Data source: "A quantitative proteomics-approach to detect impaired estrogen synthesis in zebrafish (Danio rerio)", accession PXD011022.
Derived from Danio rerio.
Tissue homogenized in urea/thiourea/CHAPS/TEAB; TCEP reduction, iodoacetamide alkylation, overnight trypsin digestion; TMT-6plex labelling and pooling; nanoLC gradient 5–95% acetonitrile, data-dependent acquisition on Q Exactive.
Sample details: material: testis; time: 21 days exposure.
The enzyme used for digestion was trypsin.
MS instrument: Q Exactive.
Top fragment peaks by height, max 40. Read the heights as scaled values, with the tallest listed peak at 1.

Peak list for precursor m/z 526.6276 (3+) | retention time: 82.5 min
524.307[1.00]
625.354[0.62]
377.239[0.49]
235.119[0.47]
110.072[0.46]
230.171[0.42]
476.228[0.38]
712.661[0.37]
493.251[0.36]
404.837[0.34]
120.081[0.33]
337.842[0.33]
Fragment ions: 493.251 y4 | 377.239 b1 | 524.307 b2 | 625.354 b3 | 476.228 y4-17 | 235.119 int. PH | 110.072 immonium H | 120.081 immonium F | 230.171 intact tag
Leading candidate: (tmt)-FFTIIPHNFGR (0.90)
Modified residues: a TMT 6/10/11-plex tag on the N-terminus
Formula: C74[13C]4H113N18[15N]O16
Theoretical neutral mass: 1576.8717 Da
Precursor mass error: -6.8 ppm
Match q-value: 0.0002
From protein: Poly [ADP-ribose] polymerase (parp3, Q7ZVB0)
Protein positions: 256-266